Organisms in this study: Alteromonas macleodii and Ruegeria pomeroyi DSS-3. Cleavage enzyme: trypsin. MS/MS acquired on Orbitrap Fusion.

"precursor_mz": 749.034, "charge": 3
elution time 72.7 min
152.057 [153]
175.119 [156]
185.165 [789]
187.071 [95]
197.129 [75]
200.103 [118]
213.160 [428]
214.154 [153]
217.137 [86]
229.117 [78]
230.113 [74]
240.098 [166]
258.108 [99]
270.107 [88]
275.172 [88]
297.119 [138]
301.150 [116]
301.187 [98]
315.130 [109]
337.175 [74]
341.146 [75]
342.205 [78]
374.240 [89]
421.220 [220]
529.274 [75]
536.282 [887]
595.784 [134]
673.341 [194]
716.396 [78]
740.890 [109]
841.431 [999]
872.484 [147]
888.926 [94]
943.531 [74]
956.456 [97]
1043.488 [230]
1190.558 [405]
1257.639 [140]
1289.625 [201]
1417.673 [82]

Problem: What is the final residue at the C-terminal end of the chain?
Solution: Arginine, i.e. R.

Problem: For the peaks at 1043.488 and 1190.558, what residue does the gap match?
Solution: Gap: 147.070 | Match: phenylalanine (F) | Residue mass: 147.068

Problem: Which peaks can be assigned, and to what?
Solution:
175.119,y1
536.282,y4
673.341,y5
337.175,y5²⁺
841.431,y7
421.220,y7²⁺
1043.488,y9
1190.558,y10
595.784,y10²⁺
1417.673,y12
213.160,b2
342.205,b3
1289.625,b12
185.165,a2
187.071,internal GE
200.103,internal AQ
229.117,internal VE
230.113,internal EQ-CO
240.098,internal EQ-H2O
258.108,internal EQ
297.119,internal EQG-H2O
301.150,internal TAQ
315.130,internal EQG

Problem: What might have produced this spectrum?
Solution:
  IVEQGETAQVFSDPAHPYTR: almost certain, 99%
Apparently also in the isolation window: QIAENAGVDGAVVAGK [z=2] - y3 275.172, y4 374.240, y8 716.396, y10 872.484, y14 1257.639